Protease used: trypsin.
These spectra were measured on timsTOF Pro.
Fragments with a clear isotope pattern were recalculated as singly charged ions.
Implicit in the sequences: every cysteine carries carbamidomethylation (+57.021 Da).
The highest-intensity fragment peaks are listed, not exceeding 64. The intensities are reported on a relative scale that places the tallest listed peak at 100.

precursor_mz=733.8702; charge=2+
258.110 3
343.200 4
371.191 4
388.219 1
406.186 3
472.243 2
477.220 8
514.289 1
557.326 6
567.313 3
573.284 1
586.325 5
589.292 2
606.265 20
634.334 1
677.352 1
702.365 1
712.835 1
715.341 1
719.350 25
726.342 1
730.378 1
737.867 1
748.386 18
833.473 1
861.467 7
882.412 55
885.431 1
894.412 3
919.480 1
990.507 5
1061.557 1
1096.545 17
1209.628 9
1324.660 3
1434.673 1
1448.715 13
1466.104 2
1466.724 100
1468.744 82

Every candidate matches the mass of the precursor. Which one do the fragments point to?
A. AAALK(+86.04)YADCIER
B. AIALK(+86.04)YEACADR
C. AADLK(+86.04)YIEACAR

Final answer: C, AADLK(+86.04)YIEACAR. Count the b and y ions that match: 2 for A, 1 for B and 14 for C.

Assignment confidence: 0.90
Peak labels: y_3 at 406.186, y_4 at 477.220, y_5 at 606.265, y_6 at 719.350, y_7 at 882.412, y_8 at 1096.545, y_9 at 1209.628, y_10 at 1324.660, b_3 at 258.110, b_4 at 371.191, b_6 at 748.386, b_7 at 861.467, b_8 at 990.507, b_9 at 1061.557, b_5-18 at 567.313, b_6-18 at 730.378, a_7 at 833.473, precursor at 1466.724, int ADLK(+86.04) at 514.289